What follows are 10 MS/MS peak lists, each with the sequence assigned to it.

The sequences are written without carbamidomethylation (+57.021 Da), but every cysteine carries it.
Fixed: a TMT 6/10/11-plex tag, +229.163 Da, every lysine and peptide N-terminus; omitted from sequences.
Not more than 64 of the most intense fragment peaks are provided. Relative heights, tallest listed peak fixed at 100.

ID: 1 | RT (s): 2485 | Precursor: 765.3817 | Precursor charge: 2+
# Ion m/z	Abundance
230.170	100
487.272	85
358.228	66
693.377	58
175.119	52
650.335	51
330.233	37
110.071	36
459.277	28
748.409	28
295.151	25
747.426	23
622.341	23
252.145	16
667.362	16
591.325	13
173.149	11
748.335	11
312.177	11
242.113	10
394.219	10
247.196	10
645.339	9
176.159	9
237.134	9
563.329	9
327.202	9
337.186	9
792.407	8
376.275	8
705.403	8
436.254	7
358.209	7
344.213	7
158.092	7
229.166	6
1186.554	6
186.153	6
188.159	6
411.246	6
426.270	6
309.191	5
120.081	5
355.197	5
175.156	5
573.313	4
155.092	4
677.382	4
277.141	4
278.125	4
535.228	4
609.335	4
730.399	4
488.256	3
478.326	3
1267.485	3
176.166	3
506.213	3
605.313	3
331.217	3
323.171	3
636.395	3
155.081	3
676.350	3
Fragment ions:
175.119: y1 +R
535.228: y4 +ECA
1186.554: y11
344.213: b1 +N
158.092: y1-NH3
230.170: whole tag
Peptide candidates: {"NPALSAPDECAR": "highly likely"}
Bond coverage: 3 of 11

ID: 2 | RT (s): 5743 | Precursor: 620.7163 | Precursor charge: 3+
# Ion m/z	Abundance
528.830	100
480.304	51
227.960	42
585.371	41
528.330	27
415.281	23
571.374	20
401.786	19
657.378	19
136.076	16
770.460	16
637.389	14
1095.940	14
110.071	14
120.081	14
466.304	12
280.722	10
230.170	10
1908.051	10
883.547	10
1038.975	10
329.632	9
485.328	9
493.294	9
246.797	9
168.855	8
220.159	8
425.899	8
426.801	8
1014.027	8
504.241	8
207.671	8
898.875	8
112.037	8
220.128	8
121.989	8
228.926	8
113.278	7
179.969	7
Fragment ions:
637.389: y3 +FNK
528.330: b3 +IGQ
657.378: b4 +E
770.460: b5 +L
883.547: b6 +L
120.081: imm. F
230.170: whole tag
Peptide candidates: {"IGQELLIQVFNK": "highly likely"}
Bond coverage: 5 of 11

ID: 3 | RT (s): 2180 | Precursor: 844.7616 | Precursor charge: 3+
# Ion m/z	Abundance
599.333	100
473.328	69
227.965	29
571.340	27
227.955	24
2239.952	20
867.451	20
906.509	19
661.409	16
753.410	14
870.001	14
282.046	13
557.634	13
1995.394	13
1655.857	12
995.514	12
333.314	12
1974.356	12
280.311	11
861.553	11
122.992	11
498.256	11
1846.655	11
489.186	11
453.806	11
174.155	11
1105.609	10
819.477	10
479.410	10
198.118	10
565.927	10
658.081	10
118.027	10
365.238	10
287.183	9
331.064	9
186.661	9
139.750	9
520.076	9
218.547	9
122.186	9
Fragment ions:
473.328: y2 +PK
661.409: y4 +ST
819.477: y6 +GT
906.509: y7 +S
1105.609: y10 +AGA
599.333: b4
753.410: b6 +PG
867.451: b7 +N
995.514: b8 +Q
571.340: a4
Peptide candidates: {"NSPAPGNQSNGSSAGASGTSTPK": "highly likely"}
Bond coverage: 9 of 22

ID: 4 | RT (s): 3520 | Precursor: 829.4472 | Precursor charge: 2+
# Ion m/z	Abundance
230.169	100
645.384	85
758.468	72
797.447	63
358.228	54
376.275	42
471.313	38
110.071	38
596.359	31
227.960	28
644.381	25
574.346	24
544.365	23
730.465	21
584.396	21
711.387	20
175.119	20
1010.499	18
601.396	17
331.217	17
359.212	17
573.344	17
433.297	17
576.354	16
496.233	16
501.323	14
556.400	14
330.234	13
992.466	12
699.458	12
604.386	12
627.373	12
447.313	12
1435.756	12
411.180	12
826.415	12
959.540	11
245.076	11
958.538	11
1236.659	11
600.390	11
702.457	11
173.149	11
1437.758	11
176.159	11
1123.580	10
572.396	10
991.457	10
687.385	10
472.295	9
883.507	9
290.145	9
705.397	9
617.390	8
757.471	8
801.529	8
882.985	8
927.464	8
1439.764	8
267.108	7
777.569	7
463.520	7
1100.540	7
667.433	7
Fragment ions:
376.275: y1 +K
433.297: y2 +G
596.359: y3 +Y
711.387: y4 +D
826.415: y5 +D
927.464: y6 +T
358.228: b1 +Q
471.313: b2 +L
584.396: b3 +L
1010.499: y7-CH4SO
1123.580: y8-CH4SO
1236.659: y9-CH4SO
667.433: b4-CH4SO
883.507: b6-CH4SO
330.234: a1
556.400: a3
797.447: prec-CH4SO++
230.169: whole tag
Peptide candidates: {"QLLM[+15.9949]TDDYGK": "almost certain"}
Bond coverage: 9 of 9

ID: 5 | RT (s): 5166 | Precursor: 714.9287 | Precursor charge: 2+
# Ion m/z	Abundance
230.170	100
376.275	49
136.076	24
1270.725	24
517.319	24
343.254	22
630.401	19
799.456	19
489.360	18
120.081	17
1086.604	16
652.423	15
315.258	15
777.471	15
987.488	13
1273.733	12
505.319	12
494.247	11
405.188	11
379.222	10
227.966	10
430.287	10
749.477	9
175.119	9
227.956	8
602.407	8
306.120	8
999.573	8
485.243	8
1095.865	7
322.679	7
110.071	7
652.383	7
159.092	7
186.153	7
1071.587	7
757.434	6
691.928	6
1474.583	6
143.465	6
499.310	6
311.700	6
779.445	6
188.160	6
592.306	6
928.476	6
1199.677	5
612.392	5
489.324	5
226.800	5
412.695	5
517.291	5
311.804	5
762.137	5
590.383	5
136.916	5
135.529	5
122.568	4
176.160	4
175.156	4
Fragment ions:
376.275: y1 +K
505.319: y2 +E
652.383: y3 +F
799.456: y4 +F
999.573: y6 +SL
1086.604: y7 +S
343.254: b1 +L
430.287: b2 +S
517.319: b3 +S
630.401: b4 +L
777.471: b5 +F
499.310: b3-H2O
612.392: b4-H2O
315.258: a1
489.324: a3
602.407: a4
749.477: a5
120.081: imm. F
230.170: whole tag
Peptide candidates: {"LSSLFFEK": "almost certain"}
Bond coverage: 7 of 7

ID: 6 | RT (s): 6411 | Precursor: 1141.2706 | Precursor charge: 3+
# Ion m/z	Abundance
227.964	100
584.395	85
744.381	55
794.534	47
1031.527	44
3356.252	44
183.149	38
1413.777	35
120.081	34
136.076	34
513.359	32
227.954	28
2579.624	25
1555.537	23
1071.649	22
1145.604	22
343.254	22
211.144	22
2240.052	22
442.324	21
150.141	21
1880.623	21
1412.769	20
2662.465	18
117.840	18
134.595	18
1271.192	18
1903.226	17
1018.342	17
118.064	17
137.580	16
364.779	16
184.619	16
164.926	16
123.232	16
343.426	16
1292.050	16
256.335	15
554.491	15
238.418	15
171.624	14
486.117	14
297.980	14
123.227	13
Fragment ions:
744.381: y6
1031.527: y9 +SSL
343.254: b1 +L
442.324: b2 +V
513.359: b3 +A
584.395: b4 +A
794.534: b6 +PL
120.081: imm. F
136.076: imm. Y
Peptide candidates: {"LVAAPLFELYDNSQGYGPIISSLPQALCR": "highly likely"}
Bond coverage: 7 of 28

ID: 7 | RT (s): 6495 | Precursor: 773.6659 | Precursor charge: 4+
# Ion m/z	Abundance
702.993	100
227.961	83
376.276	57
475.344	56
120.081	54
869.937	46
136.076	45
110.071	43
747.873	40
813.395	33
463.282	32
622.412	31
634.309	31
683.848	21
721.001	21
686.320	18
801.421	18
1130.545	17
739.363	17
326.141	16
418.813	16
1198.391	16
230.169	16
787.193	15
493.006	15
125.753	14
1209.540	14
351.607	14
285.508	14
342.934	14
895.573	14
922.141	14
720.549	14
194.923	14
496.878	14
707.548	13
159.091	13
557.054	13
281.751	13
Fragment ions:
376.276: y1 +K
475.344: y2 +V
622.412: y3 +F
1130.545: b10
634.309: b11++ +H
683.848: b12++ +V
747.873: b13++ +Q
813.395: b14++ +M
869.937: b15++ +L
739.363: b13-NH3++
110.071: imm. H
120.081: imm. F
136.076: imm. Y
230.169: whole tag
Peptide candidates: {"VGLGGDGEDTHVQMLLNLYDLFVK": "highly likely"}
Bond coverage: 9 of 23

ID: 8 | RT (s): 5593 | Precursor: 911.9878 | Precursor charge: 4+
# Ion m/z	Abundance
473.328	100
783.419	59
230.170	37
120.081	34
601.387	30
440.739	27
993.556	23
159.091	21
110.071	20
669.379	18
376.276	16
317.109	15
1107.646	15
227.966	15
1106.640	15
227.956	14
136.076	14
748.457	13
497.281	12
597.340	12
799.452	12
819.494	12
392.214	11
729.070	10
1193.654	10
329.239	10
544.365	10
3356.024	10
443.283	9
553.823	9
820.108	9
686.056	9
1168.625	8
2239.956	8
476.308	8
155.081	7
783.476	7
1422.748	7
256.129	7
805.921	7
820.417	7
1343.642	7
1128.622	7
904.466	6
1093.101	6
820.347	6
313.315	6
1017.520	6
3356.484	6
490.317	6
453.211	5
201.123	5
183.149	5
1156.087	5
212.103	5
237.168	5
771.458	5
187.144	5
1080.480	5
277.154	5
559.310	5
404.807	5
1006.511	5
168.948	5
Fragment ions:
376.276: y1 +K
473.328: y2 +P
237.168: y2++
544.365: y3 +A
601.387: y4 +G
748.457: y5 +F
819.494: y6 +A
1168.625: y9 +SFD
329.239: b1 +V
443.283: b3 +GG
669.379: b5 +PE
783.419: b6 +N
993.556: b8 +PL
1106.640: b9 +L
1422.748: b13
155.081: int. GP
201.123: int. LS
212.103: int. NP
256.129: int. PGT
317.109: int. SGGD
120.081: imm. F
230.170: whole tag
1107.646: b9 isotope
Peptide candidates: {"VGGPENPLLSGGDLSTIIGPGTGSASFDAFGAPK": "highly likely"}
Bond coverage: 14 of 33

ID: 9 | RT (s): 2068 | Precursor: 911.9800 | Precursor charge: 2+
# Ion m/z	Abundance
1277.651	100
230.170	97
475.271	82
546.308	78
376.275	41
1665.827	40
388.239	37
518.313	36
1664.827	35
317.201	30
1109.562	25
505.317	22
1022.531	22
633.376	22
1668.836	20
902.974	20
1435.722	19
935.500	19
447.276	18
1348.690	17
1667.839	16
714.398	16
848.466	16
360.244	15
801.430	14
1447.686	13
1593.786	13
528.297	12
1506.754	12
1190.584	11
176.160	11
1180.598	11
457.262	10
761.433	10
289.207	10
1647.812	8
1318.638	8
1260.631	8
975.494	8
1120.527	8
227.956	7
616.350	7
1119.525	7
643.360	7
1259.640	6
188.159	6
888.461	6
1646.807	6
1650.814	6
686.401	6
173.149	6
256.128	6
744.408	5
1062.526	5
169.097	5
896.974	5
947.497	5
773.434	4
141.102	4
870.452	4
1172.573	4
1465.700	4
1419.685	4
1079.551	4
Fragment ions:
376.275: y1 +K
505.317: y2 +E
633.376: y3 +Q
761.433: y4 +Q
848.466: y5 +S
935.500: y6 +S
1022.531: y7 +S
1109.562: y8 +S
1180.598: y9 +A
1277.651: y10 +P
1348.690: y11 +A
1435.722: y12 +S
1506.754: y13 +A
317.201: b1 +S
388.239: b2 +A
475.271: b3 +S
546.308: b4 +A
643.360: b5 +P
714.398: b6 +A
801.430: b7 +S
888.461: b8 +S
975.494: b9 +S
1062.526: b10 +S
1190.584: b11 +Q
1318.638: b12 +Q
1447.686: b13 +E
616.350: y3-NH3
744.408: y4-NH3
1259.640: y10-H2O
1260.631: y10-NH3
457.262: b3-H2O
528.297: b4-H2O
870.452: b8-H2O
1172.573: b11-H2O
289.207: a1
360.244: a2
447.276: a3
518.313: a4
686.401: a6
773.434: a7
947.497: a9
1419.685: a13
902.974: prec-H2O++
141.102: int. AP-CO
169.097: int. AP
256.128: int. SAP
230.170: whole tag
Peptide candidates: {"SASAPASSSSQQEK": "almost certain"}
Bond coverage: 13 of 13

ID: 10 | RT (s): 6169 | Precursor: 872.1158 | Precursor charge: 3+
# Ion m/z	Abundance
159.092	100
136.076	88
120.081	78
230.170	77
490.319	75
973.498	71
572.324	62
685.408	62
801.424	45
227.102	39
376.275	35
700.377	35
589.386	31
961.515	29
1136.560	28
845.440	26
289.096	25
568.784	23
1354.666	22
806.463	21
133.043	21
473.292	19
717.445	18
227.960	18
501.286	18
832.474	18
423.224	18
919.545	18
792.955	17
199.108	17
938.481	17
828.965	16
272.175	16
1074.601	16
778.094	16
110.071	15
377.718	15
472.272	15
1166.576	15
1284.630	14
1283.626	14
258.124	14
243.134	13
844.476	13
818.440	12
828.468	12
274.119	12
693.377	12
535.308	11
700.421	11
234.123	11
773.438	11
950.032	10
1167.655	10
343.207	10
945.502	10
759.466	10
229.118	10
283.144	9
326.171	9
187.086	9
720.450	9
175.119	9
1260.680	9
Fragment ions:
376.275: y1 +K
490.319: y2 +N
589.386: y3 +V
717.445: y4 +Q
832.474: y5 +D
961.515: y6 +E
1074.601: y7 +L
1260.680: y8 +W
501.286: b3 +DGV
572.324: b4 +A
685.408: b5 +L
845.440: b6 +C
973.498: b7 +Q
1136.560: b8 +Y
1283.626: b9 +F
1354.666: b10 +A
700.421: y4-NH3
473.292: a3
945.502: a7
243.134: int. LE
258.124: int. AW
289.096: int. CQ
120.081: imm. F
133.043: imm. C(cam)
136.076: imm. Y
159.092: imm. W
230.170: whole tag
1284.630: b9 isotope
Peptide candidates: {"DGVALCQYFAWLEDQVNK": "almost certain"}
Bond coverage: 15 of 17

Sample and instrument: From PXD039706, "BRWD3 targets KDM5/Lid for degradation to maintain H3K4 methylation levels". The sample derives from Drosophila melanogaster. Recorded for this sample: material: embryos; time: 18-24 h after egg laying; extract: anti-HA immunoprecipitation; mixed conditions: BRWD3-HA IP and Oregon-R control IP, 3 replicates each. The protease here was trypsin. How were the spectra acquired? On Orbitrap Fusion, using HCD.